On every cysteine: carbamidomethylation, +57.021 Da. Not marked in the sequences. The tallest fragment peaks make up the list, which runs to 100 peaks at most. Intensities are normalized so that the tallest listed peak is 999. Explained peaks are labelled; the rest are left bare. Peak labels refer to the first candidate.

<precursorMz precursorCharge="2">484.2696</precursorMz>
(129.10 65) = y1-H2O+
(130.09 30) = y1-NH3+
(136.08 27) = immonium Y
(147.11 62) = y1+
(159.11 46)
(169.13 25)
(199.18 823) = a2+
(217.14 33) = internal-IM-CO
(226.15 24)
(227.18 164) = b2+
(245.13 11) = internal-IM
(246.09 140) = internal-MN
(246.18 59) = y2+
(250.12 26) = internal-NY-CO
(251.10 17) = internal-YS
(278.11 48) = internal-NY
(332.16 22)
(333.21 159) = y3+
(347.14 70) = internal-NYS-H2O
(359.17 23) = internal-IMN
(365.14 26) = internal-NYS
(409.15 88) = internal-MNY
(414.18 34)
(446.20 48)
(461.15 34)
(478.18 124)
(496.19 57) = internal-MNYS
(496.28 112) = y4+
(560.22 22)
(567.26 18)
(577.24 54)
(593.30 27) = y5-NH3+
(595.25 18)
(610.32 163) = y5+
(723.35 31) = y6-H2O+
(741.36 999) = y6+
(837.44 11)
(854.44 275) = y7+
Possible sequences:
* IIMNYSVK | very strong
PTMs: none
Chemical formula: C44H74N10O12S
Share of listed intensity explained: 88%
Bonds covered: 7 of 7
Protein's organism: Homo sapiens

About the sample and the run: Organism(s): Homo sapiens. Tandem mass spectra were obtained by HCD.